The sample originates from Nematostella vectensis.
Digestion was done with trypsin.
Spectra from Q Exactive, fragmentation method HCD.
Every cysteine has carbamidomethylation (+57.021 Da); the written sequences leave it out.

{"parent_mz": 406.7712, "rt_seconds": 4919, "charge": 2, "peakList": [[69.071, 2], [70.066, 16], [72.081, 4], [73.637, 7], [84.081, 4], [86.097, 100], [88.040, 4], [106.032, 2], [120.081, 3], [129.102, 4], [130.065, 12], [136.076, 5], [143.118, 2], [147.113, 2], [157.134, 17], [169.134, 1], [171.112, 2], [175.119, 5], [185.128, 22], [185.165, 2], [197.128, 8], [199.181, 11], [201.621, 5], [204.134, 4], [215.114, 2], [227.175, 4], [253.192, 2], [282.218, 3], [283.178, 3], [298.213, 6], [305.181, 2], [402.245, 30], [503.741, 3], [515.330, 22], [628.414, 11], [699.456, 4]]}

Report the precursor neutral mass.
With 1.00728 as the proton mass, (m/z − 1.00728) × 2 = 811.528 Da.

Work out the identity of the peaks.
mz,ion
86.097,Imm-L/I
402.245,y4
185.128,b2
515.330,y5
157.134,a2
628.414,y6
199.181,internal-II-CO
298.213,b3
175.119,y1
699.456,y7
227.175,internal-II
215.114,y2-NH3
143.118,internal-IG-CO
171.112,internal-IG

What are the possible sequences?
LAIIGLGR [confident]

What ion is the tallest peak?
m/z 86.097, ion Imm-L/I, the immonium ion of leucine or isoleucine.

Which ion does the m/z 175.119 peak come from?
mz=175.119; ion=y1; description=the last residue (R), charge 1+

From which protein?
D-3-phosphoglycerate dehydrogenase (NEMVEDRAFT_v1g170150, A7SFV8), residues 148 to 155.

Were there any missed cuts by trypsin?
No, none.